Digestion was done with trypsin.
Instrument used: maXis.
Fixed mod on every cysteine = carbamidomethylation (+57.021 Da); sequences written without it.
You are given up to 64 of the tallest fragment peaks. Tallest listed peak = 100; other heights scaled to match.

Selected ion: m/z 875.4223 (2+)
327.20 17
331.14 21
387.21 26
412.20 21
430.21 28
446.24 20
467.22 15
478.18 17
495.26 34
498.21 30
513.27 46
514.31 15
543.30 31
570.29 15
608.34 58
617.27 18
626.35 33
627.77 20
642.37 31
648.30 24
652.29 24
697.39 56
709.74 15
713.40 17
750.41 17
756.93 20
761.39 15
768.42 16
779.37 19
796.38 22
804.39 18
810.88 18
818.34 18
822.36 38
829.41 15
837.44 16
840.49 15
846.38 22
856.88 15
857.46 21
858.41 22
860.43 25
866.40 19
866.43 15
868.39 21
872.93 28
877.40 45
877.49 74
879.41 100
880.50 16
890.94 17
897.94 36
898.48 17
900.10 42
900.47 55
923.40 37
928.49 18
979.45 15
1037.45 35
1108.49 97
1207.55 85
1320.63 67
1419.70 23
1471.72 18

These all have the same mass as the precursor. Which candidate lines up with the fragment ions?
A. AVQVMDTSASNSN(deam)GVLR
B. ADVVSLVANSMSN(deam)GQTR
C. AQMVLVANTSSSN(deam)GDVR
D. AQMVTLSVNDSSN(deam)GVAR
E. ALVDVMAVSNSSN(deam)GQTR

C: AQMVLVANTSSSN(deam)GDVR.

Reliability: 95%
Peak assignments: 331.14 (b3) | 412.20 (b4-H2O) | 430.21 (b4) | 446.24 (y4) | 543.30 (b5) | 642.37 (b6) | 648.30 (y6) | 713.40 (b7) | 822.36 (y8) | 866.43 (precursor-H2O^2) | 923.40 (y9) | 928.49 (b9) | 1037.45 (y10) | 1108.49 (y11) | 1207.55 (y12) | 1320.63 (y13) | 1419.70 (y14)